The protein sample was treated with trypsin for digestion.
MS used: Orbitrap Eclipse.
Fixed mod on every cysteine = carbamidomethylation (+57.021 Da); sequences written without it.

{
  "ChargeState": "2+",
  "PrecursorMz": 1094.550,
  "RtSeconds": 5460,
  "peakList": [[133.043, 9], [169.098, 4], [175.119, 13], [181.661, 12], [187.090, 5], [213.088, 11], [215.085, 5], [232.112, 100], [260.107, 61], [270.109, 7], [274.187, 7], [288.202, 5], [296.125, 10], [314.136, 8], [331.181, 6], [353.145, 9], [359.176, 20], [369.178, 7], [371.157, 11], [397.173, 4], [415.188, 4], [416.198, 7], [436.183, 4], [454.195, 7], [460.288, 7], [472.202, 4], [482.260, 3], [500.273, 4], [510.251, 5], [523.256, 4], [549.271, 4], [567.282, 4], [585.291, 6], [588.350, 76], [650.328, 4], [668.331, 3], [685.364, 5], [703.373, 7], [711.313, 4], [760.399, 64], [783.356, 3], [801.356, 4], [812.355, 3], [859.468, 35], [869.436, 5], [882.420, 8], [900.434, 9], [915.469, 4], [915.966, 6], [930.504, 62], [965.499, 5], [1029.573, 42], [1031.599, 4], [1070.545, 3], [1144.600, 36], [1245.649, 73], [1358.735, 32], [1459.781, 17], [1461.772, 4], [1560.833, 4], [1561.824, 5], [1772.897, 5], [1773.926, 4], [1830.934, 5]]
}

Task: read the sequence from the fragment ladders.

Precursor m/z 1094.550 at 2+ works out to 2187.085 Da neutral mass.

y ladder as read from the C-terminus, with water plus a proton (19.018) as the base:
y1 175.119: +156.101 = R
y2 274.187: +99.068 = V
y4 460.288: +186.101 = a gap (could be S + V, in either order)
y 588.350: +128.062 = a gap (could be Q, or A + G, in either order)
y 703.373: +115.023 = D
y 760.399: +57.026 = G
y 859.468: +99.069 = V
y 930.504: +71.036 = A
y 1029.573: +99.069 = V
y 1144.600: +115.027 = D
y 1245.649: +101.049 = T
y 1358.735: +113.086 = L/I
y 1459.781: +101.046 = T
y 1560.833: +101.052 = T
y 1772.897: +212.064 = a gap (could be D + P, in either order)
Taking the last y ion from MH+ leaves 415.20 = residues not identified by this step

b ladder, starting at 1.007 for a proton, read from the N-terminus:
b2 260.107: +259.100 = a gap (could be C(+57.02) + V, or M + Q, in either order)
b3 359.176: +99.069 = V
b4 416.198: +57.022 = G

That gives <259.100>VG<212.064>TTLTDVAVGD<128.062><186.101>VR; these steps do not settle the rest. L is written for L/I.

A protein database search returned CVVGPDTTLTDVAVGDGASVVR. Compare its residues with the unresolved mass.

- C[+57.0215]V: calculated 259.099, observed 259.100
- PD: calculated 212.080, observed 212.064
- GA: calculated 128.059, observed 128.062
- SV: calculated 186.100, observed 186.101
Its calculated mass is 2187.084 Da, and the precursor gives 2187.085.

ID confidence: 0.99
Assignments:
m/z 133.043: a1
m/z 175.119: y1
m/z 213.088: PD internal
m/z 232.112: a2
m/z 260.107: b2
m/z 270.109: GPD internal
m/z 274.187: y2
m/z 296.125: PDT-H2O internal
m/z 314.136: PDT internal
m/z 331.181: a3
m/z 359.176: b3
m/z 369.178: VGPD internal
m/z 371.157: GPDT internal
m/z 416.198: b4
m/z 460.288: y4
m/z 588.350: y6
m/z 685.364: y7-H2O
m/z 703.373: y7
m/z 711.313: b7-H2O
m/z 760.399: y8
m/z 859.468: y9
m/z 915.469: y19++
m/z 915.966: y19++ isotope
m/z 930.504: y10
m/z 1029.573: y11
m/z 1144.600: y12
m/z 1245.649: y13
m/z 1358.735: y14
m/z 1459.781: y15
m/z 1560.833: y16
m/z 1561.824: y16 isotope
m/z 1772.897: y18